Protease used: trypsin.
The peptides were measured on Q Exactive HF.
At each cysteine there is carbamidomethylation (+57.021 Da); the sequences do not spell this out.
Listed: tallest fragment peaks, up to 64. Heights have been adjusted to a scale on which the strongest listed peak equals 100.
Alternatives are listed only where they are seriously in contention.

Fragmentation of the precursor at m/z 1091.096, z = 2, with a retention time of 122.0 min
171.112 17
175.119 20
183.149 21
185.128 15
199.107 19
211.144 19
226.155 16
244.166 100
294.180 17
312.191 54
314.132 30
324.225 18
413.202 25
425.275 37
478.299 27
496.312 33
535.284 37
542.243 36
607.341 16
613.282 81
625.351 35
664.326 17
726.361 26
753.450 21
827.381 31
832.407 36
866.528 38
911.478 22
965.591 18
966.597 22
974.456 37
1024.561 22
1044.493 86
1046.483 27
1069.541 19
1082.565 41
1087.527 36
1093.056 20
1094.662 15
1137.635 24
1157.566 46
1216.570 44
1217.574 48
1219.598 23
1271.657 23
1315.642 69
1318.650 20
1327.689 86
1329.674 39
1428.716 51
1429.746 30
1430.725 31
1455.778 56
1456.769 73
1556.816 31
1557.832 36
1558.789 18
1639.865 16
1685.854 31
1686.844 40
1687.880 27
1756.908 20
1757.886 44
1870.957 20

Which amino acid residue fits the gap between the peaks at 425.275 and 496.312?
Between the peaks lies a gap of 71.037, matching alanine (A), for which the residue mass is 71.037.

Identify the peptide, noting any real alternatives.
TPILAEKLVELFYESGFPK - 99%

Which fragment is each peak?
- a2, 171.11
- internal-PI-CO, 183.15
- internal-LA, 185.13
- b2, 199.11
- internal-PI, 211.14
- y2-H2O, 226.16
- y2, 244.17
- b3-H2O, 294.18
- b3, 312.19
- internal-PIL, 324.23
- b4, 425.28
- b5-H2O, 478.30
- b5, 496.31
- y5, 535.28
- b6-H2O, 607.34
- b6, 625.35
- y6, 664.33
- b7, 753.45
- y7, 827.38
- b8, 866.53
- b9, 965.59
- b9 isotope, 966.60
- y8, 974.46
- y9-H2O, 1069.54
- precursor-NH3++, 1082.57
- y9, 1087.53
- b10, 1094.66
- y10, 1216.57
- y10 isotope, 1217.57
- y11, 1315.64
- y12, 1428.72
- y13, 1556.82
- y13 isotope, 1557.83
- y14, 1685.85
- y14 isotope, 1686.84
- y15, 1756.91

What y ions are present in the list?
y2, y5, y6, y7, y8, y9, y10, y11, y12, y13, y14 and y15.

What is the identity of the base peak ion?
You are looking at y2 at m/z 244.166, which corresponds to the last 2 residues (PK), charge 1+.